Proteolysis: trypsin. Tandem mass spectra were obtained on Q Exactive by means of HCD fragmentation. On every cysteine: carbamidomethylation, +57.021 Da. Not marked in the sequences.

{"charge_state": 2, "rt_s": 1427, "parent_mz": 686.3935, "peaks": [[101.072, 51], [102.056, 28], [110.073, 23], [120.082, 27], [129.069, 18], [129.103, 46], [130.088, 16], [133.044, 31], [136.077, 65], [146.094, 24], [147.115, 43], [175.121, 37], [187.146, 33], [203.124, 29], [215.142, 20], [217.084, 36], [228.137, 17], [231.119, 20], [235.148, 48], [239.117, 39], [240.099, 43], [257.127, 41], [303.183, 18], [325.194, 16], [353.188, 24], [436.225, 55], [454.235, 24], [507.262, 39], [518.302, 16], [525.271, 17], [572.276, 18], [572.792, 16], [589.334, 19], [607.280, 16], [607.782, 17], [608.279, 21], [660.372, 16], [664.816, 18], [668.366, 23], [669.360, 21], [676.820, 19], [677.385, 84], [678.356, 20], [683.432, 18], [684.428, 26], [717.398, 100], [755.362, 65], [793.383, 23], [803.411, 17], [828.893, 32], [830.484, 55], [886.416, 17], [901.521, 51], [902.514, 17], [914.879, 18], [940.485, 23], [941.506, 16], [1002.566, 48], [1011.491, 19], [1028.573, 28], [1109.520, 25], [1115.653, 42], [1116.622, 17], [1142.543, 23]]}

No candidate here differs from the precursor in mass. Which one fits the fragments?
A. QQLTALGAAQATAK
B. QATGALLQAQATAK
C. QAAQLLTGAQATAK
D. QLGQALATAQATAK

Answer: A
How many b and y ions does each candidate match? 10 for A, 5 for B, 3 for C and 3 for D.

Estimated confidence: 0.99
Annotation:
m/z 101.072: a1
m/z 129.103: y1-H2O
m/z 130.088: y1-NH3
m/z 147.115: y1
m/z 239.117: b2-H2O
m/z 240.099: b2-NH3
m/z 257.127: b2
m/z 353.188: b3-NH3
m/z 454.235: b4-NH3
m/z 518.302: y5
m/z 525.271: b5-NH3
m/z 589.334: y6
m/z 660.372: y7
m/z 677.385: p-H2O^2+
m/z 717.398: y8
m/z 830.484: y9
m/z 901.521: y10
m/z 1002.566: y11
m/z 1115.653: y12